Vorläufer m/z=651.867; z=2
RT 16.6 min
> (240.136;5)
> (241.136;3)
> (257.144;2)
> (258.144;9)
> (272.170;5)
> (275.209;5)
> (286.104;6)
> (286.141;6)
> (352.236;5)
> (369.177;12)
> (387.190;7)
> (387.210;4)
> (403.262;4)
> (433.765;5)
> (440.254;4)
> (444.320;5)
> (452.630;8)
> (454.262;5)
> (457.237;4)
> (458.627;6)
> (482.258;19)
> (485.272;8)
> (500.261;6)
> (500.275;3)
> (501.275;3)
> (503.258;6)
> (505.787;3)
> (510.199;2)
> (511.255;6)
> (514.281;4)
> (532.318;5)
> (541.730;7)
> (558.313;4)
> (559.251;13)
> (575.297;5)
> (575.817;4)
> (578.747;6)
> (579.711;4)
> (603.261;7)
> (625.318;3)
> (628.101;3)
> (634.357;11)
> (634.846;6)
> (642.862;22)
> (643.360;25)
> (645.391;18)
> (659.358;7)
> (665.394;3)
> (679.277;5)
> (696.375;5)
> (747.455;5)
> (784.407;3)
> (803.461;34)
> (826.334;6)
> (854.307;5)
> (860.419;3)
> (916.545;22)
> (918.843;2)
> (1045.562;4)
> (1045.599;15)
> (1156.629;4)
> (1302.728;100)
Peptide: EKELGTLEAGKK
Assignment confidence: 99%
Molecular formula: C56H99N15O20
Monoisotopic mass: 1301.7191 Da
Explained intensity: 57%
Cleavages seen: 8 of 11
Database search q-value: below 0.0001
Organism: Caulobacter vibrioides
Measured neutral mass: 1301.719 Da
Fragment matches:
> (240.136;5) b(2)-H2O
> (241.136;3) ?
> (257.144;2) ?
> (258.144;9) b(2)
> (272.170;5) ?
> (275.209;5) y(2)
> (286.104;6) ?
> (286.141;6) ?
> (352.236;5) ?
> (369.177;12) b(3)-H2O
> (387.190;7) b(3)
> (387.210;4) ?
> (403.262;4) y(4)
> (433.765;5) ?
> (440.254;4) ?
> (444.320;5) ?
> (452.630;8) ?
> (454.262;5) ?
> (457.237;4) ?
> (458.627;6) ?
> (482.258;19) b(4)-H2O
> (485.272;8) ?
> (500.261;6) ?
> (500.275;3) b(4)
> (501.275;3) ?
> (503.258;6) ?
> (505.787;3) ?
> (510.199;2) ?
> (511.255;6) ?
> (514.281;4) ?
> (532.318;5) y(5)
> (541.730;7) ?
> (558.313;4) ?
> (559.251;13) ?
> (575.297;5) ?
> (575.817;4) ?
> (578.747;6) ?
> (579.711;4) ?
> (603.261;7) ?
> (625.318;3) ?
> (628.101;3) ?
> (634.357;11) ?
> (634.846;6) ?
> (642.862;22) precursor-H2O 2+
> (643.360;25) precursor-NH3 2+
> (645.391;18) y(6)
> (659.358;7) ?
> (665.394;3) ?
> (679.277;5) ?
> (696.375;5) ?
> (747.455;5) ?
> (784.407;3) ?
> (803.461;34) y(8)
> (826.334;6) ?
> (854.307;5) ?
> (860.419;3) ?
> (916.545;22) y(9)
> (918.843;2) ?
> (1045.562;4) ?
> (1045.599;15) y(10)
> (1156.629;4) b(11)
> (1302.728;100) precursor

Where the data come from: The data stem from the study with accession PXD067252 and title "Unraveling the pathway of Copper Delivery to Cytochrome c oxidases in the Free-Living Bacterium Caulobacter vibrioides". Sample species: Caulobacter vibrioides NA1000. Sample details: strain: NA1000; material: whole cells. The digestion used trypsin. The measurements were made on timsTOF Pro.